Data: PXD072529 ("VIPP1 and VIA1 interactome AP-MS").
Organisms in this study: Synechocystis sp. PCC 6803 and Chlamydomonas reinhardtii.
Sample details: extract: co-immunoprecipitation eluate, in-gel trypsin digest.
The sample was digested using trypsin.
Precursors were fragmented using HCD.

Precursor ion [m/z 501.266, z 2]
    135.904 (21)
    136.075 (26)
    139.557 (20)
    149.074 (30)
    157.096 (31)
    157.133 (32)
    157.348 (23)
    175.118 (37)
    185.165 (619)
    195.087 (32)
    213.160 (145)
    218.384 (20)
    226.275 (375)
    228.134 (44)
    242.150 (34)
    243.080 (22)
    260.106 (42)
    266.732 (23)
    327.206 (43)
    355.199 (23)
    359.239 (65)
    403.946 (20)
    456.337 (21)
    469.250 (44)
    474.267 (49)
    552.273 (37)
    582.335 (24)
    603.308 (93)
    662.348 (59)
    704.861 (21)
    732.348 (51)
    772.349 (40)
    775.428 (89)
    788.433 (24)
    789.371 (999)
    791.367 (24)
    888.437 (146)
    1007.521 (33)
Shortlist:
1. LVGEEDLAR (99%)
Modifications: none; Elemental formula: C42H72N12O16; Theoretical neutral mass: 1000.5189 Da; Explained intensity: 65%; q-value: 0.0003; From protein: Uncharacterized protein (CHLRE_06g251400v5, A8HYN3); Species: Chlamydomonas reinhardtii; Neutral mass: 1000.517 Da; Residues the ladder does not order: L7-A8
Fragment annotation: 175.118 is y1 | 359.239 is y3 | 474.267 is y4 | 603.308 is y5 | 732.348 is y6 | 789.371 is y7 | 888.437 is y8 | 213.160 is b2 | 772.349 is y7-NH3 | 185.165 is a2 | 157.096 is int VG